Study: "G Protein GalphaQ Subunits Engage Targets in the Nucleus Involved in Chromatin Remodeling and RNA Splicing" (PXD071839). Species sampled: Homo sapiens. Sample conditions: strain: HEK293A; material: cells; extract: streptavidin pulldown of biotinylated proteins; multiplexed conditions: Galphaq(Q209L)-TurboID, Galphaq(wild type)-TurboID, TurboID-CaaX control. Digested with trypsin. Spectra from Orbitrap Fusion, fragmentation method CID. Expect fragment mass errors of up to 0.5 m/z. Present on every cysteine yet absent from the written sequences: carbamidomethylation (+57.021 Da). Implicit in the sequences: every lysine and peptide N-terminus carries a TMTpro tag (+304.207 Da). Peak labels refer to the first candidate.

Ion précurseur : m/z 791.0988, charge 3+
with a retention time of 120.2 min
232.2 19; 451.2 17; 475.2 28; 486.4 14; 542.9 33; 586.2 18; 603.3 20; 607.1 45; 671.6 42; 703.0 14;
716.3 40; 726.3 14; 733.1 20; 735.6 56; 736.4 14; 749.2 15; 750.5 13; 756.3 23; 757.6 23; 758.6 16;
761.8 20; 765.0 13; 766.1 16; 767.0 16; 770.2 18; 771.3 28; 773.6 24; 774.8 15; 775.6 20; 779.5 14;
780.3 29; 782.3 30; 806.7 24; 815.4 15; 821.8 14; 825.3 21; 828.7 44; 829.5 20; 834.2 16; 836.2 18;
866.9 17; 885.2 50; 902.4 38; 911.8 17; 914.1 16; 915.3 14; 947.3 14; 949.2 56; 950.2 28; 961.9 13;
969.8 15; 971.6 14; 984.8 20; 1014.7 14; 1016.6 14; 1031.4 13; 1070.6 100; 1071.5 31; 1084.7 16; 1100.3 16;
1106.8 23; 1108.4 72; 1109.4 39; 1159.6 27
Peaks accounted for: 232.2 is y2; 475.2 is y5; 486.4 is b7^2+; 542.9 is b8^2+; 603.3 is y6; 607.1 is b9^2+; 671.6 is b10^2+; 716.3 is y7; 735.6 is b11^2+; 828.7 is b12^2+ or y15^2+; 885.2 is b13^2+; 902.4 is y8; 949.2 is b14^2+; 971.6 is b7; 984.8 is b15^2+; 1070.6 is b17^2+; 1084.7 is b8; 1159.6 is y10
Sequences that fit: {"RPSAALALQEQWLQAGN(deam)GR": "confident, 99%"}
Mods: deamidation on N17
Chemical formula: C97[13C]7H168N30[15N]2O31
Monoisotopic mass: 2370.2729 Da
Mass error: +0.7 ppm
Cleavages seen: 10 of 18
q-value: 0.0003
Protein: Triple functional domain protein (TRIO, O75962)
Neutral mass: 2370.275 Da
Residues the ladder does not order: R1-A7, G16-N17, G18-R19